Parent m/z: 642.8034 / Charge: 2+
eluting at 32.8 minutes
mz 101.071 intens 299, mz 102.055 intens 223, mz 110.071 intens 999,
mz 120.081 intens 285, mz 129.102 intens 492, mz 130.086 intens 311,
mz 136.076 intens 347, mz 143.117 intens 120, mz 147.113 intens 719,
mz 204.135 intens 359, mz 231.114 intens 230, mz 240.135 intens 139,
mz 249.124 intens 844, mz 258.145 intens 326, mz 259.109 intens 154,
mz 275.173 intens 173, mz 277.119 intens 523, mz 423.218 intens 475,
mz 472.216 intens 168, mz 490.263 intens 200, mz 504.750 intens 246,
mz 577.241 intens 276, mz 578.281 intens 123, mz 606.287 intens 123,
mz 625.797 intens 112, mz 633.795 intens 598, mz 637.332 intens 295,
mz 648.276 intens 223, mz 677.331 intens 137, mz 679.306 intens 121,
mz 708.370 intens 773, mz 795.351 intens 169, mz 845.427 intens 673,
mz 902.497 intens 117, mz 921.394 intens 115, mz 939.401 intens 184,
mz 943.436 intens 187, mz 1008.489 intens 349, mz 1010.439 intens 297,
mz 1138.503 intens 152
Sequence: [+42.0106]-SFYHAFSGAQK
Match confidence: 99%
Other contenders: nothing close
Modified residues: acetylation on the N-terminus
Formula: C60H81N15O17
Intensity explained: 86%
Bond coverage: 9 of 10
Precursor neutral mass: 1283.592 Da
Peak identities: 110.071 imm(H) | 249.124 a2 | 708.370 y7 | 147.113 y1 | 845.427 y8 | 633.795 precursor-18^2+ | 277.119 b2 | 129.102 y1-18 | 423.218 y8^2+ | 1008.489 y9 | 136.076 imm(Y) | 258.145 y2-17 | 130.086 y1-17 | 101.071 imm(Q) | 1010.439 b9 | 637.332 y6 | 120.081 imm(F) | 577.241 b4 | 504.750 y9^2+ | 102.055 a1 | 648.276 b5 | 490.263 y5 | 939.401 b8 | 275.173 y2 | 795.351 b6 | 259.109 b2-18 | 1138.503 b10 | 578.281 y10^2+ | 921.394 b8-18

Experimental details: The sample was taken from Homo sapiens. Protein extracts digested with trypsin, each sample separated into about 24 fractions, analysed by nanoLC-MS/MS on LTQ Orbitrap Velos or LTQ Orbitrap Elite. The peptide ions were fragmented by HCD.